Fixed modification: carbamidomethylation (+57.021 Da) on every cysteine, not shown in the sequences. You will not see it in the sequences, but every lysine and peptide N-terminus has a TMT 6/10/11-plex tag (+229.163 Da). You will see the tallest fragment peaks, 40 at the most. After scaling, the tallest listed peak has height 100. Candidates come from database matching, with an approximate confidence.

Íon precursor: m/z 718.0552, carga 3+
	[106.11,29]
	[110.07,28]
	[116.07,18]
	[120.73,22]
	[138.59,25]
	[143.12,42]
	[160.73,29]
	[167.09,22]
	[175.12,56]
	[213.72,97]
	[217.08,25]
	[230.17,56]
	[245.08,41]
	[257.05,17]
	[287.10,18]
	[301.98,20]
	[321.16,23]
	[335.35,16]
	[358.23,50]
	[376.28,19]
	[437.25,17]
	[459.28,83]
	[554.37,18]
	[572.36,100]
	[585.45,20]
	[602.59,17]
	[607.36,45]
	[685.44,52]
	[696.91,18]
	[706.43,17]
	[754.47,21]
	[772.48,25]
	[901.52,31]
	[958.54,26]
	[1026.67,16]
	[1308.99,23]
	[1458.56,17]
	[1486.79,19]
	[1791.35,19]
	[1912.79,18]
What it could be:
1. GATLLSEGIDEMVGIVYR, 0.99
Modified residues: only the fixed ones | Calculated mass: 2151.1448 Da | Share of listed intensity explained: 53% | Backbone bonds with an ion: 11 of 17 | Protein match: U5 small nuclear ribonucleoprotein 200 kDa helicase (Brr2, Q9VUV9) | Residues: 86-103 | Observed mass: 2151.144 Da
Annotation: [(175.12, "y1+"), (437.25, "y3+"), (607.36, "y5+"), (706.43, "y6+"), (358.23, "b2+"), (459.28, "b3+"), (572.36, "b4+"), (685.44, "b5+"), (772.48, "b6+"), (901.52, "b7+"), (958.54, "b8+"), (321.16, "y2-NH3+"), (754.47, "b6-H2O+"), (217.08, "internal SE"), (245.08, "internal DE"), (230.17, "cleaved tag")]

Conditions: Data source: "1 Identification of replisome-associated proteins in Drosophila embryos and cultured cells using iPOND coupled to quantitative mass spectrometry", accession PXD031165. The biological material was derived from Drosophila melanogaster. Conditions of this sample: material: whole embryos; time: 3-5 h after egg laying (post-MZT); extract: iPOND streptavidin pull-down of EdU-labelled nascent chromatin; multiplexed conditions: EdU pulse and thymidine chase replicates. Cleaved with trypsin. Peptide fragmentation: HCD.